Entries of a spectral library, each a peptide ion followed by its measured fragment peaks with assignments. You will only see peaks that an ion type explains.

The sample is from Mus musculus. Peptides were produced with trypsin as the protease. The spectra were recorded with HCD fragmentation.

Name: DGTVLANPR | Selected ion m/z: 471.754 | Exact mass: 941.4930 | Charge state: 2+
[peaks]
70.066 [100] Imm-P
86.097 [25] Imm-L/I
570.331 [15] y5+
462.740 [14] parent-H2O++
72.081 [12] Imm-V
457.248 [10] y4+
272.171 [10] y2+
175.119 [8] y1+
274.103 [7] b3+
145.061 [7] a2+
256.091 [7] b3-H2O+
255.144 [5] y2-NH3+
$$$$
Match confidence: almost certain, 99%

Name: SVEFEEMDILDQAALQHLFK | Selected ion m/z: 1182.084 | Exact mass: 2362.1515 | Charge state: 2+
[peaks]
1283.714 [100] y11+
1170.628 [80] y10+
316.150 [62] b3+
1511.824 [59] y13+
544.325 [50] y4+
187.108 [46] b2+
1055.603 [41] y9+
1642.860 [41] y14+
927.542 [40] y8+
856.507 [37] y7+
406.160 [37] internal EFE
1396.800 [36] y12+
277.118 [33] internal EF
967.370 [32] b8+
785.471 [31] y6+
721.300 [29] b6+
672.388 [28] y5+
1771.901 [27] y15+
1038.577 [25] y9-NH3+
592.259 [24] b5+
877.454 [22] y15-H2O++
703.292 [21] b6-H2O+
463.219 [21] b4+
294.181 [20] y2+
1900.947 [19] y16+
574.251 [18] b5-H2O+
249.123 [16] internal EF-CO
407.264 [16] y3+
1080.455 [14] b9+
1024.521 [13] y17++
388.150 [13] internal EFE-H2O
$$$$
Match confidence: almost certain, 99%

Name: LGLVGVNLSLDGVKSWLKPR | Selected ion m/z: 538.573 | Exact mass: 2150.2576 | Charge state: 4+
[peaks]
693.398 [100] y12++
806.960 [59] y14++
885.003 [46] y16++
786.461 [41] y6+
649.881 [34] y11++
284.195 [32] b3+
914.557 [29] y7+
593.343 [28] y10++
535.827 [27] y9++
175.119 [27] y1+
749.937 [27] y13++
272.171 [24] y2+
271.139 [22] internal GVN
171.113 [21] b2+
$$$$
Match confidence: almost certain, 99%

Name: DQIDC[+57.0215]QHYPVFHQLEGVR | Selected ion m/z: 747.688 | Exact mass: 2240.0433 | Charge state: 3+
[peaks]
244.092 [100] b2+
1181.643 [90] y10+
701.396 [55] y6+
942.946 [50] y15++
999.487 [46] y16++
175.119 [44] y1+
838.454 [40] y7+
573.336 [34] y5+
591.325 [29] y10++
885.435 [29] y14++
985.523 [27] y8+
227.065 [25] b2-NH3+
419.731 [23] y7++
1344.704 [20] y11+
672.854 [20] y11++
1060.414 [19] b8+
741.385 [18] y12++
301.127 [16] internal HY
331.207 [16] y3+
460.249 [15] y4+
541.179 [14] internal DC[+57.0215]QH
$$$$
Match confidence: almost certain, 99%